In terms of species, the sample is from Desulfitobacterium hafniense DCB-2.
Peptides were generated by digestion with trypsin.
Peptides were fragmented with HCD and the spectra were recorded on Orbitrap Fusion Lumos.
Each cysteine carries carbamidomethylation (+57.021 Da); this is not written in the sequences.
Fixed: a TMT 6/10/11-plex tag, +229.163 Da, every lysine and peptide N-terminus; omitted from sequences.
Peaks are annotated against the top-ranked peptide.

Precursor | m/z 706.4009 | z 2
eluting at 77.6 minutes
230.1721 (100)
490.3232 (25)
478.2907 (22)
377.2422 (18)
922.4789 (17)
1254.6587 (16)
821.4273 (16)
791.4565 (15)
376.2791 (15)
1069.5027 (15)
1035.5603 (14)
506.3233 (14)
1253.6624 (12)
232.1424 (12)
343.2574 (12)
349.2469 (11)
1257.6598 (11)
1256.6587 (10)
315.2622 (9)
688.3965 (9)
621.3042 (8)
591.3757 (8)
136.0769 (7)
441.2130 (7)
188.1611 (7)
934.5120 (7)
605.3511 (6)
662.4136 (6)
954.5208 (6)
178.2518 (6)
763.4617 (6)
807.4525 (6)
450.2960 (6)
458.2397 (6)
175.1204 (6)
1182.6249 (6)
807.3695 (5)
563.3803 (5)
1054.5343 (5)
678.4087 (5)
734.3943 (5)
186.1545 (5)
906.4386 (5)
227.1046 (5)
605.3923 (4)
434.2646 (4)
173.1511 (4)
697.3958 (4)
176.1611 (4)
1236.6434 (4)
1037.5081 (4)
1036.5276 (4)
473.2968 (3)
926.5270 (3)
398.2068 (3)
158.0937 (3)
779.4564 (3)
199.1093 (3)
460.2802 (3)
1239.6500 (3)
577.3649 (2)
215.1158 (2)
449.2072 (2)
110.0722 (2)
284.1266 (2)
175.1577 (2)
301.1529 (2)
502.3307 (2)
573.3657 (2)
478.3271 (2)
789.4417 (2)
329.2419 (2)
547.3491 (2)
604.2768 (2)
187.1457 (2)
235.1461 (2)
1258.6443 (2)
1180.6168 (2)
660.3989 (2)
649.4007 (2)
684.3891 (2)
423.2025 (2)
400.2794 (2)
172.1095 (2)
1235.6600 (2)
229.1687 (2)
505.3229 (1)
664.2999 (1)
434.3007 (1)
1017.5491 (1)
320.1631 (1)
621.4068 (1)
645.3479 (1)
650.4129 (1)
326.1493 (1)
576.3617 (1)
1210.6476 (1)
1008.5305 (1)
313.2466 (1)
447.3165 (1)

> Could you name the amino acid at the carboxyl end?
K (lysine).

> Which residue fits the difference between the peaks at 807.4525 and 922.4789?
A gap of 115.0264 fits aspartate (D), residue mass 115.0269.

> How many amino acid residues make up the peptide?
Residues: 8.

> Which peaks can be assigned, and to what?
376.28 y1 +K, 490.32 y2 +N, 605.35 y3 +D, 734.39 y4 +E, 821.43 y5 +S, 934.51 y6 +I, 1035.56 y7 +T, 377.24 b1 +F, 478.29 b2 +T, 591.38 b3 +I, 678.41 b4 +S, 807.45 b5 +E, 922.48 b6 +D, 1036.53 b7 +N, 473.30 y2-NH3, 1017.55 y7-H2O, 460.28 b2-H2O, 573.37 b3-H2O, 660.40 b4-H2O, 789.44 b5-H2O, 349.25 a1, 450.30 a2, 563.38 a3, 650.41 a4, 779.46 a5, 1008.53 a7, 697.40 parent-H2O++, 230.17 whole tag

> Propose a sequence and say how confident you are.
FTISEDNK
P(correct): 99%
Another precursor seems to contribute: IYVGEYPEGR (2+), giving 175.12 y1, 232.14 y2, 458.24 y4, 506.32 b2, 605.39 b3, 621.30 y5, 662.41 b4, 791.46 b5, 807.37 y7, 906.44 y8, 954.52 b6, 1069.50 y9, 1180.62 b8